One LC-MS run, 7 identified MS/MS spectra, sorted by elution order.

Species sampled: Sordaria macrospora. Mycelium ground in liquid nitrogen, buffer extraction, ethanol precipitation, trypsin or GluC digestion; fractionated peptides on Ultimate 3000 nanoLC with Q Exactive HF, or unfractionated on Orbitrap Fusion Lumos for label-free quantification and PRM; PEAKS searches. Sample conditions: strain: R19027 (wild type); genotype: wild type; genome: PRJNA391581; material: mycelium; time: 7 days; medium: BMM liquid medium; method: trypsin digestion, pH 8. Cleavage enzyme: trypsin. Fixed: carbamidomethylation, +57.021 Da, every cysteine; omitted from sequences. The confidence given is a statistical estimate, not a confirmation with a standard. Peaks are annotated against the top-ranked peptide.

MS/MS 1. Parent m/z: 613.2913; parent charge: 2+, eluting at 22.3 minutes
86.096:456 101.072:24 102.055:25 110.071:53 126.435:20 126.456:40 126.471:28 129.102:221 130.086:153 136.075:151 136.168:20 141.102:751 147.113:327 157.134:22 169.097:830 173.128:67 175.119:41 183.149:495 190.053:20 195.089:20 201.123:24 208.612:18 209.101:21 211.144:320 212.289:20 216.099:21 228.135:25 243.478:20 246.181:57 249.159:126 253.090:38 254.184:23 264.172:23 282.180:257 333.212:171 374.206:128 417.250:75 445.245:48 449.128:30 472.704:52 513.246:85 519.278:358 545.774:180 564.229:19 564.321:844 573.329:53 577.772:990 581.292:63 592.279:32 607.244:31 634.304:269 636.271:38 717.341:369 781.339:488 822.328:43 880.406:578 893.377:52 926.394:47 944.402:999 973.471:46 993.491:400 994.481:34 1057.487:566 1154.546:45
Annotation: 147.113: y1 | 246.181: y2 | 333.212: y3 | 519.278: y5 | 634.304: y6 | 781.339: y7 | 944.402: y8 | 472.704: y8^2 | 1057.487: y9 | 1154.546: y10 | 577.772: y10^2 | 169.097: b2 | 282.180: b3 | 445.245: b4 | 592.279: b5 | 893.377: b8 | 129.102: y1-H2O | 130.086: y1-NH3 | 717.341: y7-CH4SO | 880.406: y8-CH4SO | 926.394: y8-H2O | 993.491: y9-CH4SO | 545.774: y10-CH4SO^2 | 264.172: b3-H2O | 141.102: a2 | 254.184: a3 | 417.250: a4 | 581.292: p-CH4SO^2 | 183.149: internal PL-CO | 211.144: internal PL | 374.206: internal PLY | 636.271: internal PLYM[Oxidation]D | 86.096: L/I immonium | 102.055: E immonium | 136.075: Y immonium
Proposed peptides:
#1 APLYM[Oxidation]DGESVK: 0.99
Modified residues: oxidation on M5
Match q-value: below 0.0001

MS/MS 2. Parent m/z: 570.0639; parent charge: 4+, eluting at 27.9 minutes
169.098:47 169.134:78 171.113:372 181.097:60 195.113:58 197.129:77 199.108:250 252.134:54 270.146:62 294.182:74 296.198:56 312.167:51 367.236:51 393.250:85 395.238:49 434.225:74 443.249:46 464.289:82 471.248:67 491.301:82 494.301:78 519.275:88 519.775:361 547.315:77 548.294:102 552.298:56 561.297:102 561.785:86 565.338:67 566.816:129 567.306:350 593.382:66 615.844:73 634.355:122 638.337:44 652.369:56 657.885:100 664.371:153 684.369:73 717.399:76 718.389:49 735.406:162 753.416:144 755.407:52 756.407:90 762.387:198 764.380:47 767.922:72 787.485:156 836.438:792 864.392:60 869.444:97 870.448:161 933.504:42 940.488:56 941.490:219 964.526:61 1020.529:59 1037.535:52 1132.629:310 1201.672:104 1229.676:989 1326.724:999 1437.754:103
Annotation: 567.306: y5 | 638.337: y6 | 836.438: y8 | 964.526: y9 | 1132.629: y11 | 566.816: y11^2 | 1229.676: y12 | 1326.724: y13 | 199.108: b2 | 494.301: b5 | 565.338: b6 | 652.369: b7 | 753.416: b8 | 181.097: b2-H2O | 547.315: b6-H2O | 634.355: b7-H2O | 735.406: b8-H2O | 933.504: b10-H2O | 171.113: a2 | 169.098: internal PA | 169.134: internal PV-CO | 195.113: internal PP | 197.129: internal PV | 252.134: internal PTA-H2O | 270.146: internal PTA | 294.182: internal PPV | 296.198: internal PVV | 367.236: internal PVVA | 393.250: internal PPVV | 464.289: internal PPVVA | 491.301: internal PPPAK
Proposed peptides:
#1 TPPVVASTPTPPPAKPTAPTHGR: 0.99
Modified residues: none
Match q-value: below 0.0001

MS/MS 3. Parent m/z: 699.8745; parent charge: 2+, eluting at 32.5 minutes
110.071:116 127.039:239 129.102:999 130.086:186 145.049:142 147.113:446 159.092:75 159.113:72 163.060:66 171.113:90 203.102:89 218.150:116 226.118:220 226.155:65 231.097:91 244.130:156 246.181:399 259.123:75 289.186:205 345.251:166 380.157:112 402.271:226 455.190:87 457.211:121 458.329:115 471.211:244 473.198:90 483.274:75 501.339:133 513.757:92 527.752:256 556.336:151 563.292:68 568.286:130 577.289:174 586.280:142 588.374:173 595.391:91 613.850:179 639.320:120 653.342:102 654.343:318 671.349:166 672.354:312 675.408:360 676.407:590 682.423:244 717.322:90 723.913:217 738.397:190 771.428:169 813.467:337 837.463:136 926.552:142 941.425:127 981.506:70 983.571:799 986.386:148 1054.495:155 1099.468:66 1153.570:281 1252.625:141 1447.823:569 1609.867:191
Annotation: 147.113: y1 | 246.181: y2 | 345.251: y3 | 458.329: y4 | 595.391: y5 | 682.423: y6 | 813.467: y7 | 926.552: y8 | 983.571: y9 | 556.336: y10^2 | 613.850: y11^2 | 473.198: b5 | 586.280: b6 | 717.322: b7 | 941.425: b9 | 471.211: b9^2 | 1054.495: b10 | 527.752: b10^2 | 1153.570: b11 | 577.289: b11^2 | 1252.625: b12 | 129.102: y1-H2O | 130.086: y1-NH3 | 455.190: b5-H2O | 568.286: b11-H2O^2 | 171.113: internal GL | 244.130: internal DK | 110.071: H immonium
Proposed peptides:
#1 GDDKGLMSHLVVK: 0.99
Modified residues: none
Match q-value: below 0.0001

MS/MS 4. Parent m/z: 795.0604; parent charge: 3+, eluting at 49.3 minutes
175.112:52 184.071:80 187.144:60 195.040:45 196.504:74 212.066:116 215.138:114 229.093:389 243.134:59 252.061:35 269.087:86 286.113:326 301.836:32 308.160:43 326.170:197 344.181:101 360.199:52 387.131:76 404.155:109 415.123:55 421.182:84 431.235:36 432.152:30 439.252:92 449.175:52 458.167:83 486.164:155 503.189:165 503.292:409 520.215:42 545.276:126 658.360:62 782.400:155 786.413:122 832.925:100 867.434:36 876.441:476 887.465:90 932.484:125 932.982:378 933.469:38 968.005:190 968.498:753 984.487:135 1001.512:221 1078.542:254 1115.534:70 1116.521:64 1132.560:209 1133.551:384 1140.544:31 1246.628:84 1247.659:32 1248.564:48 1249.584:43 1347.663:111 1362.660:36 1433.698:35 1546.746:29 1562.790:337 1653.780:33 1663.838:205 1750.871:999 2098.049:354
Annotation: 503.292: y5 | 1562.790: y14 | 1663.838: y15 | 1750.871: y16 | 932.484: y17^2 | 968.005: y18^2 | 2098.049: y19 | 229.093: b2 | 286.113: b3 | 449.175: b4 | 520.215: b5 | 1132.560: b11 | 1347.663: y12-NH3 | 212.066: b2-NH3 | 269.087: b3-NH3 | 432.152: b4-NH3 | 503.189: b5-NH3 | 1115.534: b11-NH3 | 421.182: a4 | 187.144: internal TL-CO | 215.138: internal TL
Proposed peptides:
#1 NNGYAISTPTLEQYRGDGIASR: 0.90
Modified residues: none
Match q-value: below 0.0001
Further peaks fit a co-eluting peptide: EITIMNTQINAGQR/2 at m/z 794.91, with 243.134: b2 | 344.181: b3 | 360.199: y3 | 431.235: y4 | 545.276: y5 | 658.360: y6 | 887.465: y8 | 1001.512: y9

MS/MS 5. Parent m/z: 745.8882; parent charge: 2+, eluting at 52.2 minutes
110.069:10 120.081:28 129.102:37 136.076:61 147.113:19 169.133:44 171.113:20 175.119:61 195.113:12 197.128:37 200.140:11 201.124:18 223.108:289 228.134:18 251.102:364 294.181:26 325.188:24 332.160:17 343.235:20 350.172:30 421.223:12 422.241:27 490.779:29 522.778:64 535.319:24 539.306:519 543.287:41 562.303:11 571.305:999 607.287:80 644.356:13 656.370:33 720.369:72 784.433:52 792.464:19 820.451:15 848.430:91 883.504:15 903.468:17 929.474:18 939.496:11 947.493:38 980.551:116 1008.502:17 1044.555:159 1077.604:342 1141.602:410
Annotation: 175.119: y1 | 421.223: y3 | 607.287: y5 | 720.369: y6 | 848.430: y7 | 947.493: y8 | 1044.555: y9 | 522.778: y9^2 | 1141.602: y10 | 571.305: y10^2 | 251.102: b2 | 350.172: b3 | 543.287: y5-CH4SO | 656.370: y6-CH4SO | 784.433: y7-CH4SO | 883.504: y8-CH4SO | 980.551: y9-CH4SO | 490.779: y9-CH4SO^2 | 1077.604: y10-CH4SO | 539.306: y10-CH4SO^2 | 562.303: y10-H2O^2 | 332.160: b3-H2O | 223.108: a2 | 169.133: internal VP-CO | 171.113: internal IG | 195.113: internal PP | 197.128: internal VP | 200.140: internal VQ-CO | 228.134: internal VQ | 294.181: internal VPP | 325.188: internal PVQ | 422.241: internal PPVQ | 136.076: Y immonium
Proposed peptides:
#1 SYVPPVQIGEVM[Oxidation]R: 0.99
Modified residues: oxidation on M12
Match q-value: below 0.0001

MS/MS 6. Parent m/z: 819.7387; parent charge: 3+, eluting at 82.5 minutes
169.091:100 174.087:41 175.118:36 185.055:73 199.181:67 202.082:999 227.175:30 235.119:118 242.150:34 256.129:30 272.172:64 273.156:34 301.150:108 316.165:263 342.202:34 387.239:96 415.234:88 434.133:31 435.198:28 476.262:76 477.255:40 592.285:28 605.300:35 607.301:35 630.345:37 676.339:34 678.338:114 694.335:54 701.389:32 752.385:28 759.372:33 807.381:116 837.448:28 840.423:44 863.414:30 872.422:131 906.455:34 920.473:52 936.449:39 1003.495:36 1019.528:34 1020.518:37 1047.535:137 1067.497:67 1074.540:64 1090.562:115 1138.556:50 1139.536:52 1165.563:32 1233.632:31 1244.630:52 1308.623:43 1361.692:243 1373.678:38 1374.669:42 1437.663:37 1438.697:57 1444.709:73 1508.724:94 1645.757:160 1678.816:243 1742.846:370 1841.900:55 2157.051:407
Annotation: 175.118: y1 | 272.172: y2 | 476.262: y4 | 607.301: y5 | 678.338: y6 | 807.381: y7 | 920.473: y8 | 1067.497: y9 | 1508.724: y14 | 1742.846: y16 | 1841.900: y17 | 2157.051: y20 | 202.082: b2 | 301.150: b3 | 1020.518: b10 | 1074.540: y10-CH4SO | 863.414: y16-NH3^2 | 185.055: b2-NH3 | 1003.495: b10-NH3 | 1373.678: b14-NH3 | 174.087: a2 | 273.156: a3 | 235.119: internal PH | 242.150: internal GLA | 316.165: internal PAF | 415.234: internal VPAF | 435.198: internal PHAE | 605.300: internal PHAEGL
Proposed peptides:
#1 SNVPAFVPHAEGLAM[Oxidation]LEAMGFPR: 0.99
Modified residues: oxidation on M15
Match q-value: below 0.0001

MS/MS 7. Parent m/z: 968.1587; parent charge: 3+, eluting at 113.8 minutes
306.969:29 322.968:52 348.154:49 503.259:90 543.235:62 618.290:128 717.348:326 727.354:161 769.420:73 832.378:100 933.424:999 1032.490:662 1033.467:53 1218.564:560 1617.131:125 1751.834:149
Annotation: 503.259: y4 | 618.290: y5 | 717.348: y6 | 832.378: y7 | 933.424: y8 | 1032.490: y9 | 1218.564: y10 | 1751.834: y14 | 727.354: b8 | 348.154: internal PSY
Proposed peptides:
#1 ALIADGADIIVVPSYWWVTDVDEQAR: 0.90
Modified residues: none
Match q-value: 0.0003